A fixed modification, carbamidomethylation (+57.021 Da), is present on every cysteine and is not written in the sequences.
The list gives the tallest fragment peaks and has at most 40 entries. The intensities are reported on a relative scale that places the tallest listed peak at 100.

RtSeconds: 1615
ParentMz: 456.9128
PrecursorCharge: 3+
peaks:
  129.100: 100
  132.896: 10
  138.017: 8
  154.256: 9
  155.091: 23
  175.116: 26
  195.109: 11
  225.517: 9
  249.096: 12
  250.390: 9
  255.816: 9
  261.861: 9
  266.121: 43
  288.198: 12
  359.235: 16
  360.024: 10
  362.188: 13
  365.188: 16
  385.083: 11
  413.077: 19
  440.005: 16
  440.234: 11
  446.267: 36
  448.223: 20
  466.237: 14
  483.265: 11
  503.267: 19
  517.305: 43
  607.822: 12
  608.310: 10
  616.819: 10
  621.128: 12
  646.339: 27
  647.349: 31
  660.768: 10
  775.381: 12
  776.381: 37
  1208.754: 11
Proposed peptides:
1. HQVTKEEASAIR (firm, 99%)
PTMs: none; Formula: C57H97N19O20; Theoretical neutral mass: 1367.7157 Da; Error: +0.6 ppm; Explained intensity: 40%; Bond coverage: 10 of 11; Neutral mass: 1367.717 Da; Order not shown by the fragments: H1-Q2
Peak identities:
  175.116 y1
  249.096 b2-NH3
  266.121 b2
  288.198 y2
  359.235 y3
  362.188 b6^2+
  365.188 b3
  446.267 y4
  448.223 b4-H2O
  466.237 b4
  517.305 y5
  646.339 y6
  775.381 y7

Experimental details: The sample: organism: Nicotiana benthamiana. Proteolysis: trypsin. MS instrument: Orbitrap Exploris 480 | fragmentation: HCD.